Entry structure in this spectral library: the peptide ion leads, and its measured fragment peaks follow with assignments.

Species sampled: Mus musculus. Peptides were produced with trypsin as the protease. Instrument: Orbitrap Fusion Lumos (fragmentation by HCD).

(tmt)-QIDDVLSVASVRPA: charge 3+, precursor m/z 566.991
159.1129; 91
178.1989; 14
178.2056; 14
183.1129; 20 internal-LS-18
187.1078; 140 y2
201.1235; 13 internal-LS
230.1704; 30 intact tag
231.0612; 17 internal-DD
239.1504; 41
240.1344; 20 internal-SVA-18
258.1451; 15 internal-SVA
326.1827; 62 y3-17
327.1667; 14
330.2344; 20 a1
343.2093; 60 y3
358.2293; 98 b1
397.2199; 23
414.2465; 53 internal-ASVR
442.2778; 44 y4
471.3134; 64 b2
513.3148; 13
529.3100; 202 y5
582.3365; 22 y6-18
586.3404; 101 b3
600.3470; 400 y6
629.3824; 30
699.4150; 100 y7
701.3672; 1000 b4
768.4371; 18 y8-18
772.4406; 41 a5
786.4473; 222 y8
800.4354; 381 b5
899.5308; 30 y9
900.5335; 45
913.5192; 49 b6
914.5220; 55 b6 13C
982.5405; 127 b7-18
983.5435; 172
1000.5510; 24 b7
1001.5538; 33
Confidence: 99%

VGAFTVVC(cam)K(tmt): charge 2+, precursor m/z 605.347
120.0809; 214 imm F
157.0973; 216 b2
171.1494; 27
173.1286; 59 internal-TV-28
178.2033; 60
183.1129; 100 internal-TV-18
191.1180; 42
201.1236; 45 internal-TV
228.1345; 202 b3
230.1704; 171 intact tag
231.1129; 131 internal-FT-18
240.1345; 34
249.1236; 57 internal-FT
276.1347; 48 internal-GAF
282.1816; 41
302.1503; 54 internal-AFT-18
302.1867; 27
311.1718; 77
320.1609; 28 internal-AFT
330.1817; 94
339.2031; 35
347.2083; 71
359.1720; 158 internal-VVC(cam)
376.2763; 282 y1
377.1823; 38 internal-GAFT
410.2404; 45
413.2190; 44
430.2455; 46
458.2406; 116 b5-18
476.2509; 30 b5
489.7462; 34
489.9130; 41
490.0800; 43
512.2874; 38
536.3071; 871 y2
557.3087; 33 b6-18
635.3754; 1000 y3
734.4437; 443 y4
835.4910; 377 y5
982.5592; 61 y6
Confidence: 99%

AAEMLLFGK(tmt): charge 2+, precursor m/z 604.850
120.0808; 45 imm F
143.0814; 386 b2
178.2028; 247
183.1491; 44
185.1284; 58
199.1804; 42 internal-LL-28
201.0870; 143 internal-AE
211.1443; 68
217.1369; 127 internal-ML-28
227.1752; 40 internal-LL
230.1701; 307 intact tag
233.0953; 78 internal-EM-28
244.1291; 31 a3
245.1317; 111 internal-ML
256.1656; 47
261.0905; 142 internal-EM
272.1242; 622 b3
316.1686; 40
327.1663; 74
329.2385; 53
332.1277; 115 internal-AEM
340.1868; 173
356.1641; 65 internal-EML-18
358.1422; 33
374.1734; 55 internal-EML
375.1711; 33 a4
376.2758; 285 y1
385.2080; 75
403.1648; 113 b4
433.2974; 899 y2
445.2110; 45 internal-AEML
471.2277; 65
488.2544; 51 a5
516.2487; 53 b5
580.3658; 1000 y3
693.4497; 576 y4
694.4527; 682
806.5334; 109 y5
807.5366; 227
938.5765; 78
Confidence: 99%

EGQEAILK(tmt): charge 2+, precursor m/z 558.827
120.0808; 34
136.0757; 90
169.0608; 137 b2-18
175.1190; 47
178.1996; 160
178.2062; 82
186.0872; 183 internal-GQ
187.0712; 98 b2
199.1806; 35
201.0869; 51 internal-EA
230.1702; 323 intact tag
240.0979; 69 internal-QE-18
241.0819; 121
258.1086; 91 internal-QE
269.1247; 41
286.1400; 50
297.1194; 328 b3-18
298.1038; 36 b3-17
312.1193; 76
315.1302; 91 b3
329.1459; 38 internal-QEA
376.2760; 802 y1
381.1409; 40
409.1356; 58
426.1622; 129 b4-18
434.1675; 46
475.3447; 75
489.3601; 1000 y2
497.1992; 39 b5-18
505.3188; 134
523.3450; 50
602.4440; 527 y3
604.3867; 83
673.4810; 396 y4
675.4232; 41
732.4451; 215
784.5124; 57 y5-18
802.5233; 179 y5
831.5133; 62
959.5874; 35
Confidence: 99%